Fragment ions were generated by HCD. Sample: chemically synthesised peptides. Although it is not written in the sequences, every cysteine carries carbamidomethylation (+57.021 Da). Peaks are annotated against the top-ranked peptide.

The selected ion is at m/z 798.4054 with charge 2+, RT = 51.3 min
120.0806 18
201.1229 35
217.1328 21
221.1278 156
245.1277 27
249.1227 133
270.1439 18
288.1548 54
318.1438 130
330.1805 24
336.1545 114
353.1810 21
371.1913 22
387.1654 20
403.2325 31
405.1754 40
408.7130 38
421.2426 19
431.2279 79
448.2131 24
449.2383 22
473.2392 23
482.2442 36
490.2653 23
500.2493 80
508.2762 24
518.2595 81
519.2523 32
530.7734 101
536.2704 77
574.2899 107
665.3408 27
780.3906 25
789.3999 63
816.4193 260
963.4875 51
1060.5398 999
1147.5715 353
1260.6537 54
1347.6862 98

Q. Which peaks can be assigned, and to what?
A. 448.2131 -> y4, 519.2523 -> y5 +A, 816.4193 -> y8 +PSL, 408.7130 -> y8++, 963.4875 -> y9 +F, 482.2442 -> y9++, 1060.5398 -> y10 +P, 530.7734 -> y10++, 1147.5715 -> y11 +S, 574.2899 -> y11++, 1260.6537 -> y12 +L, 1347.6862 -> y13 +S, 249.1227 -> b2 +TF, 336.1545 -> b3 +S, 449.2383 -> b4 +L, 536.2704 -> b5 +S, 780.3906 -> b7 +PF, 473.2392 -> y9-H2O++, 665.3408 -> y13-H2O++, 318.1438 -> b3-H2O, 431.2279 -> b4-H2O, 518.2595 -> b5-H2O, 221.1278 -> a2, 421.2426 -> a4, 508.2762 -> a5, 789.3999 -> parent-H2O++, 201.1229 -> int SL, 217.1328 -> int PF-CO, 245.1277 -> int PF, 270.1439 -> int SLS-H2O, 288.1548 -> int SLS, 120.0806 -> immonium F

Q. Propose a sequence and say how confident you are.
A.
#1 TFSLSPFPSLASGER: almost certain, 99%

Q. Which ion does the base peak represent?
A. For m/z 1060.5398, the assignment is y10: the last 10 residues (PFPSLASGER), charge 1+.